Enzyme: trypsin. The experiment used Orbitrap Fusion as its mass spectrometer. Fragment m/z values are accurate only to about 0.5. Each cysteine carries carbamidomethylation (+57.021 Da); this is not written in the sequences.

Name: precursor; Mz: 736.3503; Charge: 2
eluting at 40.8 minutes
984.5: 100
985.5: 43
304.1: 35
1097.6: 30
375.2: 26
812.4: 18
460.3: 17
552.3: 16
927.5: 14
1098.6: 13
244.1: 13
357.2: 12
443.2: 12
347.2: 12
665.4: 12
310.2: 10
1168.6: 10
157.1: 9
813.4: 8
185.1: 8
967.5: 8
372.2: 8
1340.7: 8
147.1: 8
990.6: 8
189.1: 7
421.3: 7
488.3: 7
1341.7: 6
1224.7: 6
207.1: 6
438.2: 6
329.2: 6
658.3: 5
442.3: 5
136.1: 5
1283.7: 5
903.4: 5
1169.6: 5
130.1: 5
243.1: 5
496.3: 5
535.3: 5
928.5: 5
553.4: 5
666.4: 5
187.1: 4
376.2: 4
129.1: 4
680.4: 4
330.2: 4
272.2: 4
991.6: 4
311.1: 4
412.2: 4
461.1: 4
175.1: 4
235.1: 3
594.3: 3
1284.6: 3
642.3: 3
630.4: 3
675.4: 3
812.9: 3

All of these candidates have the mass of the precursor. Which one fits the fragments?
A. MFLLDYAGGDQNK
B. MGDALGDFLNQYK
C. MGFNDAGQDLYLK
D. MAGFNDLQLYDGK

B
Matched b and y fragment ions: 3 for A, 17 for B, 5 for C and 3 for D.

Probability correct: 99%
Ion assignments: 129.1 y(1)-H2O, 130.1 y(1)-NH3, 136.1 imm Y, 147.1 y(1), 189.1 b(2), 304.1 b(3), 310.2 y(2), 347.2 a(4), 357.2 b(4)-H2O, 375.2 b(4), 376.2 b(4) 13C, 421.3 y(3)-NH3, 438.2 y(3), 460.3 a(5), 488.3 b(5), 535.3 y(4)-NH3, 552.3 y(4), 553.4 y(4) 13C, 642.3 b(7)-H2O, 665.4 y(5), 666.4 y(5) 13C, 812.4 y(6), 927.5 y(7), 928.5 y(7) 13C, 967.5 y(8)-NH3, 984.5 y(8), 985.5 y(8) 13C, 1097.6 y(9), 1098.6 y(9) 13C, 1168.6 y(10), 1169.6 y(10) 13C, 1283.7 y(11), 1284.6 y(11) 13C, 1340.7 y(12), 1341.7 y(12) 13C